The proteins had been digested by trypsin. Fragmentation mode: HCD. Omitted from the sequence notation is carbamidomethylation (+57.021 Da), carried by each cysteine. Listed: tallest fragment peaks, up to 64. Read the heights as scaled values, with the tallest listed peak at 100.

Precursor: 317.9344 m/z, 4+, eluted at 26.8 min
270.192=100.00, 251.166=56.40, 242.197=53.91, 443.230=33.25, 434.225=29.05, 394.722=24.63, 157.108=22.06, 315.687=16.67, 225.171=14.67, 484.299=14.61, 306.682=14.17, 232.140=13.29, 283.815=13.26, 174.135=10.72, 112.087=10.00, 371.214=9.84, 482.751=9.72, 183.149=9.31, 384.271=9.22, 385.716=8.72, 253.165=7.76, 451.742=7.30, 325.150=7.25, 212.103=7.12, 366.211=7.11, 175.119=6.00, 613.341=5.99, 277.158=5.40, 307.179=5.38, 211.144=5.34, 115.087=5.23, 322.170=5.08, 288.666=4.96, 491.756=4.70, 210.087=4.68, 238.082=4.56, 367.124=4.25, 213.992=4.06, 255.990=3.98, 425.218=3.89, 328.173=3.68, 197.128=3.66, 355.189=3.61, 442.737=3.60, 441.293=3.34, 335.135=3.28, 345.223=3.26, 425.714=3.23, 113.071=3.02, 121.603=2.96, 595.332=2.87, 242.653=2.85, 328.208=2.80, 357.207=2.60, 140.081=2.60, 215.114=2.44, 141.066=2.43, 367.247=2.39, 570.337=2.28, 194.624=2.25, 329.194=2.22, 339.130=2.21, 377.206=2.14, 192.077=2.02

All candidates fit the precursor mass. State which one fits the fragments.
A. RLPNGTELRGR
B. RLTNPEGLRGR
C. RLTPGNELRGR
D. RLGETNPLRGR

A; RLPNGTELRGR. Ion types: b and y; matched: 10 for A, 5 for B, 6 for C and 5 for D.

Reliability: 0.99
Labelled peaks:
175.119  y1
232.140  y2
194.624  y3++
251.166  y4++
315.687  y5++
366.211  y6++
394.722  y7++
451.742  y8++
270.192  b2
367.247  b3
157.108  y1-H2O
215.114  y2-NH3
371.214  y3-NH3
484.299  y4-NH3
242.653  y4-NH3++
613.341  y5-NH3
306.682  y5-H2O++
357.207  y6-H2O++
385.716  y7-H2O++
442.737  y8-H2O++
443.230  y8-NH3++
491.756  y9-NH3++
253.165  b2-NH3
242.197  a2
183.149  int. LP-CO
211.144  int. LP
212.103  int. PN
112.087  imm R-NH3